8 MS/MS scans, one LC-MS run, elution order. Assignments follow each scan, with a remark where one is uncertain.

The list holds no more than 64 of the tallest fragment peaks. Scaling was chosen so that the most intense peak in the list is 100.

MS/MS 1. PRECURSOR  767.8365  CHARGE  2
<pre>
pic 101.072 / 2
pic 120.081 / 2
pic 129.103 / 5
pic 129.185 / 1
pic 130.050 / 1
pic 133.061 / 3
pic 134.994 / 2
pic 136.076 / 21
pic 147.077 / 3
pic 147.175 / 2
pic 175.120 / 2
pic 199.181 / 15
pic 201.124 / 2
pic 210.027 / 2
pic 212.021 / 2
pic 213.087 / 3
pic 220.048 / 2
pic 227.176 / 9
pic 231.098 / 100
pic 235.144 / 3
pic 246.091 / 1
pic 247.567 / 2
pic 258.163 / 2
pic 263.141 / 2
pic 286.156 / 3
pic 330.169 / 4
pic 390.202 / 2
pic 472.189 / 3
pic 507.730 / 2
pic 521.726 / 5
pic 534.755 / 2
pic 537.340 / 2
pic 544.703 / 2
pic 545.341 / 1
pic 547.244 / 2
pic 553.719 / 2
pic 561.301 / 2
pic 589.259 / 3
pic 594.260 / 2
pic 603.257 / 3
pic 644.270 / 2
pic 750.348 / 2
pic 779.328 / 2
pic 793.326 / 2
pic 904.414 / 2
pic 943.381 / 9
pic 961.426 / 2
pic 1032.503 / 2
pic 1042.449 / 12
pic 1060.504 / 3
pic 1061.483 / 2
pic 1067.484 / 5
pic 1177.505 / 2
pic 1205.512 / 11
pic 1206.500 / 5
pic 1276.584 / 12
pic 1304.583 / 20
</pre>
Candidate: EDQRDSPDVYVPD
Assignment confidence: moderate
Neutral mass: 1533.658 Da
Ion assignments:
<pre>
pic 101.072 / 2 Q immonium
pic 120.081 / 2 unassigned
pic 129.103 / 5 unassigned
pic 129.185 / 1 unassigned
pic 130.050 / 1 unassigned
pic 133.061 / 3 unassigned
pic 134.994 / 2 unassigned
pic 136.076 / 21 Y immonium
pic 147.077 / 3 unassigned
pic 147.175 / 2 unassigned
pic 175.120 / 2 unassigned
pic 199.181 / 15 unassigned
pic 201.124 / 2 unassigned
pic 210.027 / 2 unassigned
pic 212.021 / 2 unassigned
pic 213.087 / 3 y2-H2O
pic 220.048 / 2 unassigned
pic 227.176 / 9 unassigned
pic 231.098 / 100 y2
pic 235.144 / 3 int. VY-CO
pic 246.091 / 1 unassigned
pic 247.567 / 2 unassigned
pic 258.163 / 2 unassigned
pic 263.141 / 2 int. VY
pic 286.156 / 3 unassigned
pic 330.169 / 4 y3
pic 390.202 / 2 unassigned
pic 472.189 / 3 b8²⁺
pic 507.730 / 2 unassigned
pic 521.726 / 5 b9²⁺
pic 534.755 / 2 unassigned
pic 537.340 / 2 unassigned
pic 544.703 / 2 unassigned
pic 545.341 / 1 unassigned
pic 547.244 / 2 unassigned
pic 553.719 / 2 unassigned
pic 561.301 / 2 unassigned
pic 589.259 / 3 unassigned
pic 594.260 / 2 b10-H2O²⁺
pic 603.257 / 3 b10²⁺
pic 644.270 / 2 b5
pic 750.348 / 2 unassigned
pic 779.328 / 2 unassigned
pic 793.326 / 2 unassigned
pic 904.414 / 2 unassigned
pic 943.381 / 9 b8
pic 961.426 / 2 unassigned
pic 1032.503 / 2 unassigned
pic 1042.449 / 12 b9
pic 1060.504 / 3 unassigned
pic 1061.483 / 2 unassigned
pic 1067.484 / 5 unassigned
pic 1177.505 / 2 unassigned
pic 1205.512 / 11 b10
pic 1206.500 / 5 unassigned
pic 1276.584 / 12 a11
pic 1304.583 / 20 b11
</pre>

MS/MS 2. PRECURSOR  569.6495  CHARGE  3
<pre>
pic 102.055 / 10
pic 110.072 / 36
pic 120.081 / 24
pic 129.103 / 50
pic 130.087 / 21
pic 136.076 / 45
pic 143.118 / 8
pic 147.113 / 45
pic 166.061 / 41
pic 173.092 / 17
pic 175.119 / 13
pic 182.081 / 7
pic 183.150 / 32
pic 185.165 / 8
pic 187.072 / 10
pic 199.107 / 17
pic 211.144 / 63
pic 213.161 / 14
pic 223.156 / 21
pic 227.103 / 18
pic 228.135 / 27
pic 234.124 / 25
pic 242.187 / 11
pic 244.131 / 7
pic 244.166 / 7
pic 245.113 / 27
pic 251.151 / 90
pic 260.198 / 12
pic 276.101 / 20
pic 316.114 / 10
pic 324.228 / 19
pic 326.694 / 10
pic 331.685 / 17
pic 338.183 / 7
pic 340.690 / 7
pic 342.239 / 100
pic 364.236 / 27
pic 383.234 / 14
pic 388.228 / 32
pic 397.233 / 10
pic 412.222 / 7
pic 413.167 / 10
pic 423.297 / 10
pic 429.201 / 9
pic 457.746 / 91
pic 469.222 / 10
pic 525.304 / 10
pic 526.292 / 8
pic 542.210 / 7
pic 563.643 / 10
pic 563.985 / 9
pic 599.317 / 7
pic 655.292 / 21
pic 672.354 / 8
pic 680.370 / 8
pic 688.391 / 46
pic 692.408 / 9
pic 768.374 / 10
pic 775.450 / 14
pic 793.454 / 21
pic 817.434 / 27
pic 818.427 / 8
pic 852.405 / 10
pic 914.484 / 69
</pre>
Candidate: IHIKEATPEGEELIK
Assignment confidence: very strong
Elemental formula: C76H127N19O25
Calculated mass: 1705.9251 Da
Precursor error: +0.9 ppm
Cleavages seen: 8 of 14
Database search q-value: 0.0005
Neutral mass: 1705.927 Da
Cleavage: one end was not made by the enzyme
Ion assignments:
<pre>
pic 102.055 / 10 E immonium
pic 110.072 / 36 H immonium
pic 120.081 / 24 unassigned
pic 129.103 / 50 y1-H2O
pic 130.087 / 21 y1-NH3
pic 136.076 / 45 unassigned
pic 143.118 / 8 unassigned
pic 147.113 / 45 y1
pic 166.061 / 41 unassigned
pic 173.092 / 17 int. AT
pic 175.119 / 13 unassigned
pic 182.081 / 7 unassigned
pic 183.150 / 32 unassigned
pic 185.165 / 8 unassigned
pic 187.072 / 10 int. EG
pic 199.107 / 17 int. TP
pic 211.144 / 63 unassigned
pic 213.161 / 14 unassigned
pic 223.156 / 21 a2
pic 227.103 / 18 int. PE
pic 228.135 / 27 unassigned
pic 234.124 / 25 unassigned
pic 242.187 / 11 y2-H2O
pic 244.131 / 7 unassigned
pic 244.166 / 7 unassigned
pic 245.113 / 27 unassigned
pic 251.151 / 90 b2
pic 260.198 / 12 y2
pic 276.101 / 20 unassigned
pic 316.114 / 10 int. EGE
pic 324.228 / 19 unassigned
pic 326.694 / 10 unassigned
pic 331.685 / 17 unassigned
pic 338.183 / 7 unassigned
pic 340.690 / 7 unassigned
pic 342.239 / 100 unassigned
pic 364.236 / 27 b3
pic 383.234 / 14 unassigned
pic 388.228 / 32 b7-H2O²⁺
pic 397.233 / 10 b7²⁺
pic 412.222 / 7 unassigned
pic 413.167 / 10 int. PEGE
pic 423.297 / 10 unassigned
pic 429.201 / 9 int. GEEL
pic 457.746 / 91 y8²⁺
pic 469.222 / 10 unassigned
pic 525.304 / 10 unassigned
pic 526.292 / 8 unassigned
pic 542.210 / 7 int. PEGEE
pic 563.643 / 10 p-H2O³⁺
pic 563.985 / 9 unassigned
pic 599.317 / 7 unassigned
pic 655.292 / 21 int. PEGEEL
pic 672.354 / 8 y12²⁺
pic 680.370 / 8 unassigned
pic 688.391 / 46 y6
pic 692.408 / 9 b6
pic 768.374 / 10 unassigned
pic 775.450 / 14 b7-H2O
pic 793.454 / 21 b7
pic 817.434 / 27 y7
pic 818.427 / 8 unassigned
pic 852.405 / 10 unassigned
pic 914.484 / 69 y8
</pre>

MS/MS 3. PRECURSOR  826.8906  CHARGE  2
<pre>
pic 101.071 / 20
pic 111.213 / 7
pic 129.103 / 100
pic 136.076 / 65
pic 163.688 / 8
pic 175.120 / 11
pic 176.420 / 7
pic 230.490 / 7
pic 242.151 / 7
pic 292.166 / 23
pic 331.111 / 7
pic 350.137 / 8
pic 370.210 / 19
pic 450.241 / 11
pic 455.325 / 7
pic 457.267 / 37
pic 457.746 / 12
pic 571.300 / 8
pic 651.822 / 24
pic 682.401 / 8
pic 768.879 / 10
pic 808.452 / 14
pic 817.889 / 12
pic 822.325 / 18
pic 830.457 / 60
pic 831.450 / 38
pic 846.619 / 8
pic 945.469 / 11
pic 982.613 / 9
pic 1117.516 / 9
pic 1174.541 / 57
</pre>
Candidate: DAYKGGDDPFLNSPR with an M+1 precursor
Assignment confidence: very strong
Elemental formula: C72H106N20O25
Calculated mass: 1650.7638 Da
Cleavages seen: 7 of 14
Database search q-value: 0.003
Neutral mass: 1651.767 Da (M+1 peak)
Ion assignments:
<pre>
pic 101.071 / 20 unassigned
pic 111.213 / 7 unassigned
pic 129.103 / 100 unassigned
pic 136.076 / 65 Y immonium
pic 163.688 / 8 unassigned
pic 175.120 / 11 y1
pic 176.420 / 7 unassigned
pic 230.490 / 7 unassigned
pic 242.151 / 7 unassigned
pic 292.166 / 23 int. YK
pic 331.111 / 7 unassigned
pic 350.137 / 8 b3
pic 370.210 / 19 unassigned
pic 450.241 / 11 unassigned
pic 455.325 / 7 unassigned
pic 457.267 / 37 unassigned
pic 457.746 / 12 unassigned
pic 571.300 / 8 unassigned
pic 651.822 / 24 y12²⁺
pic 682.401 / 8 unassigned
pic 768.879 / 10 y14²⁺
pic 808.452 / 14 unassigned
pic 817.889 / 12 p-NH3²⁺
pic 822.325 / 18 b8
pic 830.457 / 60 y7
pic 831.450 / 38 unassigned
pic 846.619 / 8 unassigned
pic 945.469 / 11 y8
pic 982.613 / 9 unassigned
pic 1117.516 / 9 y10
pic 1174.541 / 57 y11
</pre>

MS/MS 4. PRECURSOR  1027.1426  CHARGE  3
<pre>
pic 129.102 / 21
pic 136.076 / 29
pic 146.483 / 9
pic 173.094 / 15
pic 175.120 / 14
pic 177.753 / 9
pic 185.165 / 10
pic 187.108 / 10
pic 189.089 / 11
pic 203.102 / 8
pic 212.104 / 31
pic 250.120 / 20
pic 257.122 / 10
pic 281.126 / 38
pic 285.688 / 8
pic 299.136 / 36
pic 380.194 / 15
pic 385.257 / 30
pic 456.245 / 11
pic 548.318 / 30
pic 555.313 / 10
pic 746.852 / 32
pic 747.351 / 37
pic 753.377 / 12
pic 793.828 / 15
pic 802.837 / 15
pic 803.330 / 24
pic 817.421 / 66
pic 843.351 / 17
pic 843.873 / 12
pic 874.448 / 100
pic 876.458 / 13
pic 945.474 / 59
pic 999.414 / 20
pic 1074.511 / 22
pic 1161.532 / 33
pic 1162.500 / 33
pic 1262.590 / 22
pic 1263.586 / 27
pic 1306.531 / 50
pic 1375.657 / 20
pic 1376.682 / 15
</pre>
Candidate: NYGERDTYYGSPNSVLTSEAGPGDYPIR with an M+1 precursor
Assignment confidence: strong
Elemental formula: C134H196N36O48
Calculated mass: 3077.4003 Da
Cleavages seen: 13 of 27
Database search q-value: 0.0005
Neutral mass: 3078.406 Da (M+1 peak)
Ion assignments:
<pre>
pic 129.102 / 21 unassigned
pic 136.076 / 29 Y immonium
pic 146.483 / 9 unassigned
pic 173.094 / 15 unassigned
pic 175.120 / 14 y1
pic 177.753 / 9 unassigned
pic 185.165 / 10 unassigned
pic 187.108 / 10 int. SV
pic 189.089 / 11 int. TS
pic 203.102 / 8 unassigned
pic 212.104 / 31 int. PN
pic 250.120 / 20 a2
pic 257.122 / 10 unassigned
pic 281.126 / 38 int. SPN-H2O
pic 285.688 / 8 unassigned
pic 299.136 / 36 int. SPN
pic 380.194 / 15 unassigned
pic 385.257 / 30 y3
pic 456.245 / 11 unassigned
pic 548.318 / 30 y4
pic 555.313 / 10 unassigned
pic 746.852 / 32 unassigned
pic 747.351 / 37 unassigned
pic 753.377 / 12 unassigned
pic 793.828 / 15 b14-H2O²⁺
pic 802.837 / 15 b14²⁺
pic 803.330 / 24 unassigned
pic 817.421 / 66 y7
pic 843.351 / 17 b15-H2O²⁺
pic 843.873 / 12 unassigned
pic 874.448 / 100 y8
pic 876.458 / 13 unassigned
pic 945.474 / 59 y9
pic 999.414 / 20 b8
pic 1074.511 / 22 y10
pic 1161.532 / 33 y11
pic 1162.500 / 33 b9
pic 1262.590 / 22 y12
pic 1263.586 / 27 y12 iso1
pic 1306.531 / 50 b11
pic 1375.657 / 20 unassigned
pic 1376.682 / 15 unassigned
</pre>

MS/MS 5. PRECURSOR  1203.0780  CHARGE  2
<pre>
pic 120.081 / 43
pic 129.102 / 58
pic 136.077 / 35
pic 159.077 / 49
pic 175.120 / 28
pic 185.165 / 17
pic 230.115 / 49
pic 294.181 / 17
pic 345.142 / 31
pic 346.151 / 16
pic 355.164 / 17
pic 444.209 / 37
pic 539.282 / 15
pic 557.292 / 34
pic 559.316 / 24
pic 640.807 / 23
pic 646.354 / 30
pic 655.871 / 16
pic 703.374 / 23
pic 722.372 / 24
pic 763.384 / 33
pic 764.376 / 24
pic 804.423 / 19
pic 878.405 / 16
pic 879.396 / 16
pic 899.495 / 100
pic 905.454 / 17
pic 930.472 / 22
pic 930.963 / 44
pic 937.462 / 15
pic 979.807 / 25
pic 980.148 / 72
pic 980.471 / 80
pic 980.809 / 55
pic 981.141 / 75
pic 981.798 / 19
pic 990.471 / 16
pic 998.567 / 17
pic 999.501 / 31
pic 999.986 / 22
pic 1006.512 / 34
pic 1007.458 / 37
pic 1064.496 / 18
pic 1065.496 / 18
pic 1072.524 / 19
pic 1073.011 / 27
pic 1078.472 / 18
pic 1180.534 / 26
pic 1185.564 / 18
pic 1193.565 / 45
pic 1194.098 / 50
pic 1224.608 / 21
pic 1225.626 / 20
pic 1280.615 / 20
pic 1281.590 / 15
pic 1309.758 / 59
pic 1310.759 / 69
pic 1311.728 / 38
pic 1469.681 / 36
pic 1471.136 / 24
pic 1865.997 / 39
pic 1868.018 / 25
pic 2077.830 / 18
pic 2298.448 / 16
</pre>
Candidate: FGFNQKDVEDAFTTSASGGNAIK with an M+1 precursor
Assignment confidence: strong
Elemental formula: C105H158N28O37
Calculated mass: 2403.1343 Da
Cleavages seen: 8 of 22
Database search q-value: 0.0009
Neutral mass: 2404.141 Da (M+1 peak)
Ion assignments:
<pre>
pic 120.081 / 43 F immonium
pic 129.102 / 58 y1-H2O
pic 136.077 / 35 unassigned
pic 159.077 / 49 unassigned
pic 175.120 / 28 unassigned
pic 185.165 / 17 unassigned
pic 230.115 / 49 unassigned
pic 294.181 / 17 unassigned
pic 345.142 / 31 unassigned
pic 346.151 / 16 unassigned
pic 355.164 / 17 unassigned
pic 444.209 / 37 unassigned
pic 539.282 / 15 unassigned
pic 557.292 / 34 unassigned
pic 559.316 / 24 y6
pic 640.807 / 23 unassigned
pic 646.354 / 30 y7
pic 655.871 / 16 unassigned
pic 703.374 / 23 unassigned
pic 722.372 / 24 b6
pic 763.384 / 33 unassigned
pic 764.376 / 24 unassigned
pic 804.423 / 19 y9
pic 878.405 / 16 unassigned
pic 879.396 / 16 unassigned
pic 899.495 / 100 unassigned
pic 905.454 / 17 y10
pic 930.472 / 22 unassigned
pic 930.963 / 44 unassigned
pic 937.462 / 15 unassigned
pic 979.807 / 25 unassigned
pic 980.148 / 72 unassigned
pic 980.471 / 80 unassigned
pic 980.809 / 55 unassigned
pic 981.141 / 75 unassigned
pic 981.798 / 19 unassigned
pic 990.471 / 16 unassigned
pic 998.567 / 17 unassigned
pic 999.501 / 31 unassigned
pic 999.986 / 22 unassigned
pic 1006.512 / 34 y11
pic 1007.458 / 37 unassigned
pic 1064.496 / 18 unassigned
pic 1065.496 / 18 b9
pic 1072.524 / 19 unassigned
pic 1073.011 / 27 unassigned
pic 1078.472 / 18 unassigned
pic 1180.534 / 26 b10
pic 1185.564 / 18 unassigned
pic 1193.565 / 45 p-H2O²⁺
pic 1194.098 / 50 unassigned
pic 1224.608 / 21 y13
pic 1225.626 / 20 unassigned
pic 1280.615 / 20 unassigned
pic 1281.590 / 15 unassigned
pic 1309.758 / 59 unassigned
pic 1310.759 / 69 unassigned
pic 1311.728 / 38 unassigned
pic 1469.681 / 36 unassigned
pic 1471.136 / 24 unassigned
pic 1865.997 / 39 unassigned
pic 1868.018 / 25 unassigned
pic 2077.830 / 18 unassigned
pic 2298.448 / 16 unassigned
</pre>

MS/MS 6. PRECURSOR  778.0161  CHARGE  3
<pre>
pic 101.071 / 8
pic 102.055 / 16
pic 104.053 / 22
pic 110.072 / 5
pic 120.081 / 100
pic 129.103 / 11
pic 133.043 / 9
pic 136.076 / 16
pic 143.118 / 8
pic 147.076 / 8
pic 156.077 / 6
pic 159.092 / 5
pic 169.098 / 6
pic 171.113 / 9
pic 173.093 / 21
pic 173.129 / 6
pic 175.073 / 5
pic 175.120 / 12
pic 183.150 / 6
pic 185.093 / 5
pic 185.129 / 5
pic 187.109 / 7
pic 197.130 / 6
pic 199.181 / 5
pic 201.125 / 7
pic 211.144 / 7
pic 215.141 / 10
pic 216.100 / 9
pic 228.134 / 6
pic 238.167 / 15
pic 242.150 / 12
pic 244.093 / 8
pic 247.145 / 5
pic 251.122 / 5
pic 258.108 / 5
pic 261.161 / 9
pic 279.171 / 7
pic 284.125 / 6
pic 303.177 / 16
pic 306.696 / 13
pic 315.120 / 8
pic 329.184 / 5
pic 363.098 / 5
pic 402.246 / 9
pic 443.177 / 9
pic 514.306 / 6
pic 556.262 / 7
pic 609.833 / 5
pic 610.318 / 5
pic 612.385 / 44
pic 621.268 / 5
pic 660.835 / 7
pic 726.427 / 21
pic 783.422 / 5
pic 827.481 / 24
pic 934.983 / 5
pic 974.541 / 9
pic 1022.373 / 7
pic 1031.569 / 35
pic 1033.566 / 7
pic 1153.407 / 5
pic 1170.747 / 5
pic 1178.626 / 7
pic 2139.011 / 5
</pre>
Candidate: SSC(+57.02)DSIDGAEMFGFTNPLVQR with an M+1 precursor
Assignment confidence: very strong
Elemental formula: C98H151N27O35S2
Calculated mass: 2330.0307 Da
Cleavages seen: 11 of 20
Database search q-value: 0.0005
Neutral mass: 2331.026 Da (M+1 peak)
Ion assignments:
<pre>
pic 101.071 / 8 Q immonium
pic 102.055 / 16 E immonium
pic 104.053 / 22 M immonium
pic 110.072 / 5 unassigned
pic 120.081 / 100 F immonium
pic 129.103 / 11 unassigned
pic 133.043 / 9 C(cam) immonium
pic 136.076 / 16 unassigned
pic 143.118 / 8 unassigned
pic 147.076 / 8 a2
pic 156.077 / 6 unassigned
pic 159.092 / 5 unassigned
pic 169.098 / 6 unassigned
pic 171.113 / 9 unassigned
pic 173.093 / 21 unassigned
pic 173.129 / 6 int. SI-CO
pic 175.073 / 5 b2
pic 175.120 / 12 y1
pic 183.150 / 6 int. PL-CO
pic 185.093 / 5 unassigned
pic 185.129 / 5 unassigned
pic 187.109 / 7 unassigned
pic 197.130 / 6 unassigned
pic 199.181 / 5 unassigned
pic 201.125 / 7 int. SI
pic 211.144 / 7 int. PL
pic 215.141 / 10 unassigned
pic 216.100 / 9 int. TN
pic 228.134 / 6 int. VQ
pic 238.167 / 15 unassigned
pic 242.150 / 12 unassigned
pic 244.093 / 8 int. DGA
pic 247.145 / 5 unassigned
pic 251.122 / 5 unassigned
pic 258.108 / 5 int. GAE
pic 261.161 / 9 unassigned
pic 279.171 / 7 unassigned
pic 284.125 / 6 unassigned
pic 303.177 / 16 y2
pic 306.696 / 13 y5²⁺
pic 315.120 / 8 unassigned
pic 329.184 / 5 unassigned
pic 363.098 / 5 int. SC(+57.02)D
pic 402.246 / 9 y3
pic 443.177 / 9 unassigned
pic 514.306 / 6 unassigned
pic 556.262 / 7 unassigned
pic 609.833 / 5 unassigned
pic 610.318 / 5 unassigned
pic 612.385 / 44 y5
pic 621.268 / 5 unassigned
pic 660.835 / 7 unassigned
pic 726.427 / 21 y6
pic 783.422 / 5 unassigned
pic 827.481 / 24 y7
pic 934.983 / 5 unassigned
pic 974.541 / 9 y8
pic 1022.373 / 7 b10
pic 1031.569 / 35 y9
pic 1033.566 / 7 unassigned
pic 1153.407 / 5 b11
pic 1170.747 / 5 unassigned
pic 1178.626 / 7 y10
pic 2139.011 / 5 unassigned
</pre>

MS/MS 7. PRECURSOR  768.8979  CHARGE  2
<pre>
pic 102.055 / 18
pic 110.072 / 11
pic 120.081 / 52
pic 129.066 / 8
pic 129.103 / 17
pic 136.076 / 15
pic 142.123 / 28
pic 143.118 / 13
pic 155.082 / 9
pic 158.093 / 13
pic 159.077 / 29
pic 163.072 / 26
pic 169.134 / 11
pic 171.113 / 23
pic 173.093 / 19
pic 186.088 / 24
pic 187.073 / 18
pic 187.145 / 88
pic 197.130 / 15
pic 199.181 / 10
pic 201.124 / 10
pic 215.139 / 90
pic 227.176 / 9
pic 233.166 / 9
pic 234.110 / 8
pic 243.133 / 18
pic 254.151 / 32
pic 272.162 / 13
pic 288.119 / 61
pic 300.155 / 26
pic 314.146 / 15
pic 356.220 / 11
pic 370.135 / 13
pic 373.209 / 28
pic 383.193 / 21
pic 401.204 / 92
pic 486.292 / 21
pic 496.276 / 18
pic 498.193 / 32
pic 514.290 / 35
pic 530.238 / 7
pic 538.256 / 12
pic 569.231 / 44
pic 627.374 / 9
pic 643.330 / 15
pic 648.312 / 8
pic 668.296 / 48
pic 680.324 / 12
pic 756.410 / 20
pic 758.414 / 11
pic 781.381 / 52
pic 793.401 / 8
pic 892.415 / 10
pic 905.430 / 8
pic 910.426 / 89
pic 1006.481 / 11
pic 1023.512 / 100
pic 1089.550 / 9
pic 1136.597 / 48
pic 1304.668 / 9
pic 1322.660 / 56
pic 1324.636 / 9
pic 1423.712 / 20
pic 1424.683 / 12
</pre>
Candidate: no confident match
Neutral mass: 1535.781 Da

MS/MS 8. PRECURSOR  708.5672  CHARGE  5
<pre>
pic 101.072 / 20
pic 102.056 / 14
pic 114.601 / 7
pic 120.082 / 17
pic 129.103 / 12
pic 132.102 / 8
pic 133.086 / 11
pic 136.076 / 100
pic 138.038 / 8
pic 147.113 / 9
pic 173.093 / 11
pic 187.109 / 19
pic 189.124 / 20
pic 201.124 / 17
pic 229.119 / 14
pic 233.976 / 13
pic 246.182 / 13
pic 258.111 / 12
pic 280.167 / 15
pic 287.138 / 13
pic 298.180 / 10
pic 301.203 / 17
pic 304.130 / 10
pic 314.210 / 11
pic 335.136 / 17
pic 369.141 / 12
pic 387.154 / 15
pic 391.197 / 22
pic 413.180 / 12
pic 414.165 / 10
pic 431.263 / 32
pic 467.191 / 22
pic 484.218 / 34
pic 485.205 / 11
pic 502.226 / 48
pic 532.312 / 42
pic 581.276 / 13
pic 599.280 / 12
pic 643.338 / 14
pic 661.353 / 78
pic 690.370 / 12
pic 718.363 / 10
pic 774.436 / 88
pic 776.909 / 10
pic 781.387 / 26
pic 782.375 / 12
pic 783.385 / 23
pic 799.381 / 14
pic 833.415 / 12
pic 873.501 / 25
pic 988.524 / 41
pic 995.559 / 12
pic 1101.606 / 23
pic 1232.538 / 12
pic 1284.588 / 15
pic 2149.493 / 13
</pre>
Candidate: QSQSAPLSVEEQIATIYTGVNGYLDVLETGQVK with an M+1 precursor
Assignment confidence: strong
Elemental formula: C155H249N39O55
Calculated mass: 3536.7886 Da
Cleavages seen: 14 of 32
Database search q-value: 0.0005
Neutral mass: 3537.800 Da (M+1 peak)
Ion assignments:
<pre>
pic 101.072 / 20 a1
pic 102.056 / 14 E immonium
pic 114.601 / 7 unassigned
pic 120.082 / 17 unassigned
pic 129.103 / 12 y1-H2O
pic 132.102 / 8 unassigned
pic 133.086 / 11 unassigned
pic 136.076 / 100 Y immonium
pic 138.038 / 8 unassigned
pic 147.113 / 9 y1
pic 173.093 / 11 int. AT
pic 187.109 / 19 int. SV
pic 189.124 / 20 unassigned
pic 201.124 / 17 int. LS
pic 229.119 / 14 int. VE
pic 233.976 / 13 unassigned
pic 246.182 / 13 y2
pic 258.111 / 12 int. EQ
pic 280.167 / 15 unassigned
pic 287.138 / 13 int. QSA
pic 298.180 / 10 unassigned
pic 301.203 / 17 unassigned
pic 304.130 / 10 unassigned
pic 314.210 / 11 unassigned
pic 335.136 / 17 int. NGY
pic 369.141 / 12 int. EEQ-H2O
pic 387.154 / 15 int. EEQ
pic 391.197 / 22 unassigned
pic 413.180 / 12 b4-H2O
pic 414.165 / 10 b4-NH3
pic 431.263 / 32 y4
pic 467.191 / 22 unassigned
pic 484.218 / 34 b5-H2O
pic 485.205 / 11 b5-NH3
pic 502.226 / 48 b5
pic 532.312 / 42 y5
pic 581.276 / 13 b6-H2O
pic 599.280 / 12 b6
pic 643.338 / 14 y6-H2O
pic 661.353 / 78 y6
pic 690.370 / 12 unassigned
pic 718.363 / 10 y13²⁺
pic 774.436 / 88 y7
pic 776.909 / 10 unassigned
pic 781.387 / 26 b8-H2O
pic 782.375 / 12 b8-NH3
pic 783.385 / 23 b8-NH3 iso1
pic 799.381 / 14 b8
pic 833.415 / 12 unassigned
pic 873.501 / 25 y8
pic 988.524 / 41 y9
pic 995.559 / 12 unassigned
pic 1101.606 / 23 y10
pic 1232.538 / 12 unassigned
pic 1284.588 / 15 b12
pic 2149.493 / 13 unassigned
</pre>

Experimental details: Source organism: Marchantia polymorpha. The study sets up miniTurbo-based proximity biotin labelling in the liverwort Marchantia polymorpha, using the plasma membrane SNARE proteins MpSYP12A and MpSYP13B as baits. Streptavidin pulldowns are compared with a Myc co-immunoprecipitation approach to identify candidate interactors of each SNARE. Digestion protease: trypsin. How were the spectra acquired? On Q Exactive, using HCD.